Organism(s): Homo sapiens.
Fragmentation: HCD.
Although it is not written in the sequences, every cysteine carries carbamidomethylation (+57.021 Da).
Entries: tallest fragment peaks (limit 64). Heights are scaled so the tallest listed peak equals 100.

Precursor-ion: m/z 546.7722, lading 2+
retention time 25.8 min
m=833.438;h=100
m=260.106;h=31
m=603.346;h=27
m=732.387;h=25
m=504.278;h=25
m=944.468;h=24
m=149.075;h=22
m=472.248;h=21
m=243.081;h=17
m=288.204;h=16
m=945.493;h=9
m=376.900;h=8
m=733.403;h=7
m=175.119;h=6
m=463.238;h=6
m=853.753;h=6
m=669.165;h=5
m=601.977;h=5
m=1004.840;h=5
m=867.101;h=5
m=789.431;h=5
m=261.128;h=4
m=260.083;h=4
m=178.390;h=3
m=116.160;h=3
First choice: MQTEVSELR
Chance of being right: 99%
Mods: none; Theoretical neutral mass: 1091.5281 Da; Precursor error: +1.6 ppm; Intensity explained: 75%; Bond coverage: 6 of 8; Precursor neutral mass: 1091.530 Da; Order not fixed by the main ion series: M1-Q2, S6-E7
Peak assignments: y_7 = 833.44 | b_2 = 260.11 | y_5 = 603.35 | y_6 = 732.39 | y_4 = 504.28 | y_8-NH3 = 944.47 | y_8-H2O++ = 472.25 | b_2-NH3 = 243.08 | y_2 = 288.20 | y_1 = 175.12